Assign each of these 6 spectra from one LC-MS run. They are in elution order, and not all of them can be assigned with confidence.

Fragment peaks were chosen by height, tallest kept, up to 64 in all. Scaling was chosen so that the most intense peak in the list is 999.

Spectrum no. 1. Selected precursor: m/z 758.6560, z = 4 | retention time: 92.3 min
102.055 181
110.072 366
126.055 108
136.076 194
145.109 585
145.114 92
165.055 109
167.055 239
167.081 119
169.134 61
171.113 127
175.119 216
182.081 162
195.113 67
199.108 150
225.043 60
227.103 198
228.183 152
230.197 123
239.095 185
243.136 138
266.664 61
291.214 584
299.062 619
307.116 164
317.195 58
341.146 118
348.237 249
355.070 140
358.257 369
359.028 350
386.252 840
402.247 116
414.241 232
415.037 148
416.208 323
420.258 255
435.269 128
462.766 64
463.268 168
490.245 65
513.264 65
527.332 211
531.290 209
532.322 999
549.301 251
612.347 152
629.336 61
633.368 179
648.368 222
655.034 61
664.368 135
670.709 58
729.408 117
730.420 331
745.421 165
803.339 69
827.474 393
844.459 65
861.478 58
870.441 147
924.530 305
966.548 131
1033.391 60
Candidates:
#1 [iTRAQ4plex]-LGAPENSGIS[Phospho]TLERGQK[iTRAQ4plex]PPPTPSGK[iTRAQ4plex] picked at isotope +1 (0.50)
#2 [iTRAQ4plex]-LGAPENSGIST[Phospho]LERGQK[iTRAQ4plex]PPPTPSGK[iTRAQ4plex] picked at isotope +1 (0.25)
#3 [iTRAQ4plex]-LGAPENS[Phospho]GISTLERGQK[iTRAQ4plex]PPPTPSGK[iTRAQ4plex] picked at isotope +1 (0.10)
Localization is not certain.
Protein: FERM, ARHGEF and pleckstrin domain-containing protein 1 (Farp1, F8VPU2)
Location: 14-38
Taxon: Mus musculus
Ion assignments (first sequence):
  532.322 y4
  386.252 b3
  145.109 cleaved tag
  291.214 y1
  827.474 y7
  358.257 a3
  730.420 y6
  924.530 y8
  348.237 y2
  414.241 y7 2+
  102.055 imm(E)
  633.368 y5
  463.268 y8 2+ M+1
  612.347 b5
  870.441 b8
  435.269 y3
  230.197 a1
  341.146 internal-PEN
  462.766 y8 2+
  266.664 y4 2+

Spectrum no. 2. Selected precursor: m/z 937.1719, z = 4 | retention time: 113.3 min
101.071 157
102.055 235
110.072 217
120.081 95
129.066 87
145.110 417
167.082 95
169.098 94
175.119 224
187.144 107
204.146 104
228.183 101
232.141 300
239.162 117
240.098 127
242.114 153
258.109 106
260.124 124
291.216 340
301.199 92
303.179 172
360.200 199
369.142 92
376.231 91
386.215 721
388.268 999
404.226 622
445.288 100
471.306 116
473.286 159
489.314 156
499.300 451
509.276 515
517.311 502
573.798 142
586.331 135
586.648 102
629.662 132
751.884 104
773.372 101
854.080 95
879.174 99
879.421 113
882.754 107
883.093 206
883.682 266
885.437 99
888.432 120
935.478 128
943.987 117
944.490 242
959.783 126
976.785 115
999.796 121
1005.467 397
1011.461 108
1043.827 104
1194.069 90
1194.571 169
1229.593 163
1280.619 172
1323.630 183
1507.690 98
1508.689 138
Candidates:
#1 [iTRAQ4plex]-SATLS[Phospho]STESTAS[Phospho]GMQDEVRAVGEEQRSEEPK[iTRAQ4plex] picked at isotope +1 (0.55)
#2 [iTRAQ4plex]-SATLSS[Phospho]TESTAS[Phospho]GMQDEVRAVGEEQRSEEPK[iTRAQ4plex] picked at isotope +1 (0.15)
#3 [iTRAQ4plex]-SAT[Phospho]LSSTESTAS[Phospho]GMQDEVRAVGEEQRSEEPK[iTRAQ4plex] picked at isotope +1 (0.10)
#4 [iTRAQ4plex]-SATLSST[Phospho]ESTAS[Phospho]GMQDEVRAVGEEQRSEEPK[iTRAQ4plex] picked at isotope +1 (0.05)
Localization is not certain.
Protein: A-kinase anchor protein 12 (Akap12, Q9WTQ5)
Location: 626-656
Taxon: Mus musculus
Ion assignments (first sequence):
  388.268 y2
  386.215 b3-H2O
  404.226 b3
  509.276 y7 2+
  517.311 b4
  499.300 b4-H2O
  145.110 cleaved tag
  291.216 y1
  232.141 b1
  944.490 y15 2+ M+1
  102.055 imm(E)
  1323.630 y23-H3PO4 2+
  303.179 b2
  1194.571 y20-H3PO4 2+ M+1
  1229.593 y21-H3PO4 2+
  101.071 imm(Q)
  489.314 a4
  242.114 internal-STA-H2O
  573.798 y8 2+
  586.331 b5-H3PO4
  629.662 y15 3+
  935.478 y15-NH3 2+
  240.098 internal-EQ-H2O
  260.124 internal-STA
  943.987 y15 2+
  258.109 internal-EQ
  751.884 y12 2+
  204.146 a1
  586.648 y14 3+
  773.372 y19 3+
  376.231 a3
  1194.069 y20-H3PO4 2+

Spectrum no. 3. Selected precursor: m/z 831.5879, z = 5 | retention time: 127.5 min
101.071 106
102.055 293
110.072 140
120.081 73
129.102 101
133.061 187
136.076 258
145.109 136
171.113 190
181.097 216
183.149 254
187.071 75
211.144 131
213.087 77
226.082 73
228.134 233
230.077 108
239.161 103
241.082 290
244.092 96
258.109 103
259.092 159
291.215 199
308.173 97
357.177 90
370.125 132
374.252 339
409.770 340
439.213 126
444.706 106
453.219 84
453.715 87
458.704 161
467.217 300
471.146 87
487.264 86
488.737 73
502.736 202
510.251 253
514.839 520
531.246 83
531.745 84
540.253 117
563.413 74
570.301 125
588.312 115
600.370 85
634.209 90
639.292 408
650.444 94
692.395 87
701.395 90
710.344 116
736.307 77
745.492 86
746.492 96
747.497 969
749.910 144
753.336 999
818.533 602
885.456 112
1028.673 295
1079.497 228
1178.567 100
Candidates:
#1 [iTRAQ4plex]-YMAENPTAGVVQEEEEDNLEYDS[Phospho]DGNPIAPSK[iTRAQ4plex]K[iTRAQ4plex] picked at isotope +2 (0.95)
Molecular formula: C166[13C]9H272N42[15N]3O67PS
Explained intensity: 70%
Cleavages seen: 14 of 32
Protein: ATP-dependent RNA helicase DDX42 (Ddx42, Q810A7)
Location: 163-195
Taxon: Mus musculus
Residues the ladder does not order: P6-G9, V11-D24, G25-N26, P27-I28
Ion assignments:
  753.336 b5
  747.497 y4
  818.533 y5
  514.839 y7 2+
  639.292 b4
  409.770 y5 2+
  374.252 y4 2+
  1028.673 y7
  102.055 imm(E)
  241.082 internal-EE-H2O
  136.076 imm(Y)
  183.149 internal-PI-CO
  510.251 b3
  228.134 internal-VQ
  1079.497 b9
  291.215 y1
  259.092 internal-EE
  749.910 y12-H3PO4 2+
  145.109 cleaved tag
  211.144 internal-PI
  439.213 b2
  230.077 internal-DN
  101.071 imm(Q)
  258.109 internal-QE
  1178.567 b10
  308.173 b1
  244.092 internal-EN
  650.444 y3
  357.177 internal-VQE
  692.395 y11-H3PO4 2+
  600.370 y9 2+
  736.307 b5-NH3
  563.413 y2
  226.082 internal-EN-H2O

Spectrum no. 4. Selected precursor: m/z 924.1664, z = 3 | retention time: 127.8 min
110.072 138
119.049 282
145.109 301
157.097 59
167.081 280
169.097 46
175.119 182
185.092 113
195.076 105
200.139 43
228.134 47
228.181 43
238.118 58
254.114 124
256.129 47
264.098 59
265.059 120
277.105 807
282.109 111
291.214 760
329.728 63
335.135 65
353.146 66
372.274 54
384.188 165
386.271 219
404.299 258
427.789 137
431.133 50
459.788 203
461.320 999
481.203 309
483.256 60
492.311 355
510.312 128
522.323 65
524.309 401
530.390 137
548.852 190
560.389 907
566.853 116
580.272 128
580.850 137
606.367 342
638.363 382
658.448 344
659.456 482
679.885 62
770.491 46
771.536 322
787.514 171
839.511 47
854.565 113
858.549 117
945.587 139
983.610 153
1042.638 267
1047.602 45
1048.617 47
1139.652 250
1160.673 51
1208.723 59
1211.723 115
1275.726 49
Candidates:
#1 [iTRAQ4plex]-LK[iTRAQ4plex]QLM[Oxidation]ELDT[Phospho]SPSPSAQVVGLK[iTRAQ4plex] picked at isotope +1 (0.35)
#2 [iTRAQ4plex]-LK[iTRAQ4plex]QLM[Oxidation]ELDTS[Phospho]PSPSAQVVGLK[iTRAQ4plex] picked at isotope +1 (0.35)
#3 [iTRAQ4plex]-LK[iTRAQ4plex]QLM[Oxidation]ELDTSPS[Phospho]PSAQVVGLK[iTRAQ4plex] picked at isotope +1 (0.25)
Localization is not certain.
Ion assignments (first sequence):
  461.320 y3
  560.389 y4
  291.214 y1
  659.456 y5
  524.309 b6 2+
  638.363 b8 2+
  658.448 b3
  771.536 b4
  145.109 cleaved tag
  167.081 internal-SP-H2O
  1042.638 y9
  404.299 y2
  386.271 b4 2+
  459.788 b5 2+
  787.514 y6
  384.188 internal-PSAQ
  983.610 b6-CH4SO
  945.587 y8
  530.390 b2
  580.850 b7 2+
  858.549 y7
  1211.723 b8-CH4SO
  185.092 internal-SP
  854.565 b5-CH4SO
  329.728 b3 2+
  679.885 b9-H3PO4 2+
  483.256 internal-PSAQV
  157.097 internal-VG
  238.118 internal-PSA-H2O
  1275.726 b8
  228.134 internal-QV
  256.129 internal-PSA
  770.491 y6-NH3
  1047.602 b6
  200.139 internal-QV-CO

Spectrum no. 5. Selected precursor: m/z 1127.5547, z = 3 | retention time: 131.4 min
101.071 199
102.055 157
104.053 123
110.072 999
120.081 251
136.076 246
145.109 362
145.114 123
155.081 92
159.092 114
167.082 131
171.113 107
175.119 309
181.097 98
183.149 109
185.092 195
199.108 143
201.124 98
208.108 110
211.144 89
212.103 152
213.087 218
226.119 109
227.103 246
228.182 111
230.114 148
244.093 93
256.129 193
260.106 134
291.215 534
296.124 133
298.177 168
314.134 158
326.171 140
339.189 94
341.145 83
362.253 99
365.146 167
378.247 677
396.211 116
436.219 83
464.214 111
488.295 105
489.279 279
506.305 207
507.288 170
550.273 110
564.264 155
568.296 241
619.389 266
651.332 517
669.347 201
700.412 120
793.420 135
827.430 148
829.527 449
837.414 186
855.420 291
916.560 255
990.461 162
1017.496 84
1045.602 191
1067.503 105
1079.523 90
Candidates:
#1 [iTRAQ4plex]-GHTQTWPDTSS[Phospho]PEVMQTQVESPLLQSK[iTRAQ4plex] picked at isotope +1 (0.50)
#2 [iTRAQ4plex]-GHTQTWPDTS[Phospho]SPEVMQTQVESPLLQSK[iTRAQ4plex] picked at isotope +1 (0.15)
#3 [iTRAQ4plex]-GHTQTWPDTSSPEVMQT[Phospho]QVESPLLQSK[iTRAQ4plex] picked at isotope +1 (0.10)
#4 [iTRAQ4plex]-GHTQTWPDT[Phospho]SSPEVMQTQVESPLLQSK[iTRAQ4plex] picked at isotope +1 (0.10)
Localization is not certain.
Protein: Serine/arginine repetitive matrix protein 2 (Srrm2, Q8BTI8)
Location: 1028-1054
Taxon: Mus musculus
Ion assignments (first sequence):
  110.072 imm(H)
  378.247 y2
  291.215 y1
  651.332 b5-H2O
  829.527 y6
  145.109 cleaved tag
  855.420 b6
  489.279 y3-NH3
  619.389 y4
  916.560 y7
  227.103 internal-PE
  568.296 b4
  213.087 internal-PD
  506.305 y3
  669.347 b5
  101.071 imm(Q)
  185.092 internal-SP
  1045.602 y8
  837.414 b6-H2O
  298.177 internal-SPL
  314.134 internal-PDT
  102.055 imm(E)
  212.103 internal-TQ-H2O
  230.114 internal-TQ
  827.430 a6
  199.108 internal-PE-CO
  326.171 b5-H2O 2+
  260.106 internal-MQ
  296.124 internal-PDT-H2O
  167.082 internal-SP-H2O
  104.053 imm(M)
  159.092 imm(W)
  183.149 internal-PL-CO
  488.295 y3-H2O
  1067.503 b8
  339.189 b2
  211.144 internal-PL

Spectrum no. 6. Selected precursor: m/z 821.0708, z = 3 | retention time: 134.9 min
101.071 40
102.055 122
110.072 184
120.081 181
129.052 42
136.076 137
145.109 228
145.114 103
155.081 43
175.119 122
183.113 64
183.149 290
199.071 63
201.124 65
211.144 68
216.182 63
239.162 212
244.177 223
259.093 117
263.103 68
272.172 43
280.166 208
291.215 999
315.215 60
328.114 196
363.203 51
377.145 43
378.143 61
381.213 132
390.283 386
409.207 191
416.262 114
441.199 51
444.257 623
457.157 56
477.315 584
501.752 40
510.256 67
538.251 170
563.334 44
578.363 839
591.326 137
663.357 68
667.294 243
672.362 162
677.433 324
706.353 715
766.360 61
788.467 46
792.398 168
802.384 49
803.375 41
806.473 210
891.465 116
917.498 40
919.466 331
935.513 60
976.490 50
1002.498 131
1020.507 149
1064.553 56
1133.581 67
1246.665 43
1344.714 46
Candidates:
#1 [iTRAQ4plex]-VAEFN[Deamidated]NVT[Phospho]PLSEEEVTSVK[iTRAQ4plex] (0.90)
Molecular formula: C99[13C]6H170N23[15N]2O40P
Explained intensity: 75%
Cleavages seen: 14 of 18
Protein: Microtubule-associated protein 4 (Map4, P27546)
Location: 496-514
Taxon: Mus musculus
Residues the ladder does not order: N6-V7, T8-S11
Ion assignments:
  291.215 y1
  578.363 y4
  706.353 b5
  444.257 b3
  477.315 y3
  390.283 y2
  919.466 b7
  677.433 y5
  183.149 internal-PL-CO
  145.109 cleaved tag
  244.177 b1
  239.162 y3 2+
  806.473 y6
  120.081 imm(F)
  672.362 y11-H2O 2+
  591.326 b4
  1002.498 b8-H3PO4
  102.055 imm(E)
  259.093 internal-EE
  891.465 a7
  416.262 a3
  211.144 internal-PL
  263.103 internal-FN[Deamidated]
  1133.581 y9-H2O
  201.124 internal-LS
  183.113 internal-LS-H2O
  216.182 a1
  378.143 internal-VT[Phospho]P
  935.513 y7
  315.215 b2
  1064.553 y8
  802.384 b6-H2O
  788.467 y6-H2O
  563.334 a4
  377.145 internal-FN[Deamidated]N
  1246.665 y10-H2O
  803.375 b6-NH3
  917.498 y7-H2O

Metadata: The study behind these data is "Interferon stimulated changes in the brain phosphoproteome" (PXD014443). Sample origin: Mus musculus. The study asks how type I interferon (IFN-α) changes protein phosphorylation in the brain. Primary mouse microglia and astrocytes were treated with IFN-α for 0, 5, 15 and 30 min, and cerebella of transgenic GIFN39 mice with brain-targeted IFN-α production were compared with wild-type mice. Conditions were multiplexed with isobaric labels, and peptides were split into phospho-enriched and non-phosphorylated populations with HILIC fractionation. Urea/thiourea lysis, reduction/alkylation, trypsin digestion, 4-plex iTRAQ labelling, phosphopeptide enrichment into single, multi and non-phosphorylated pools, offline HILIC fractionation (10 fractions), DDA on Q Exactive Plus. Recorded for this sample: material: primary astrocytes; extract: singly phosphorylated peptides; fraction: 2. For digestion, trypsin was used.